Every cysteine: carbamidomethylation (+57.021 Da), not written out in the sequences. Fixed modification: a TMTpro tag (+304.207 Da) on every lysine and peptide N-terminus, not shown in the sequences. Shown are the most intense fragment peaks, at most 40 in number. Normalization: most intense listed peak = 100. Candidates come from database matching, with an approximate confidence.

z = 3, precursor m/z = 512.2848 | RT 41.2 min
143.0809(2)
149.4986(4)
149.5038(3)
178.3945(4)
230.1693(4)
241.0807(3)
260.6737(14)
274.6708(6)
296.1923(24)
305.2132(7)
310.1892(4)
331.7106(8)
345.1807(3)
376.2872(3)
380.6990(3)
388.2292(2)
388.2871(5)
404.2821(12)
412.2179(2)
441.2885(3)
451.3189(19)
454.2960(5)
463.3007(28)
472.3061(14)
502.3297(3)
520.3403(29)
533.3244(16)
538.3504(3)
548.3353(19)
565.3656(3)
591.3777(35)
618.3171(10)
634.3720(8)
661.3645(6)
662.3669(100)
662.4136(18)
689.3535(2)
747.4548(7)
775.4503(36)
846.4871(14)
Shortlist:
- VEEIAAS(+79.97)K [almost certain]
Molecular formula: C52[13C]14H114N11[15N]4O23P; Precursor error: +1.6 ppm; Matched intensity: 75%; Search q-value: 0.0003; Order taken from the database: none
Peak labels: b3 662.3669; b4 775.4503; y3-H3PO4 591.3777; y2-H3PO4 520.3403; y3-H3PO4^2 296.1923; y1 451.3189; y4-H3PO4 662.4136; b2 533.3244; b5 846.4871; y2-H3PO4^2 260.6737; b1 404.2821; y2 618.3171; y4-H3PO4^2 331.7106; a3 634.3720; a4 747.4548; intact tag 305.2132; y4^2 380.6990; y3^2 345.1807; a1 376.2872; AA internal 143.0809; y3 689.3535

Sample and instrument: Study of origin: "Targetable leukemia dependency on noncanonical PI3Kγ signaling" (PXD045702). The material is from Homo sapiens. Urea lysis, reduction/alkylation, LysC/trypsin digestion, TMTpro-18plex labelling, Fe-NTA phosphopeptide enrichment (mini-phos), StageTip desalting; nanoLC on Accucore C18 column, Orbitrap Fusion Lumos with FAIMSpro, high-resolution MS2. Sample conditions: extract: phosphopeptide enrichment (Fe-NTA). enzyme=trypsin. Acquisition details: instrument Orbitrap Fusion Lumos, fragmentation HCD.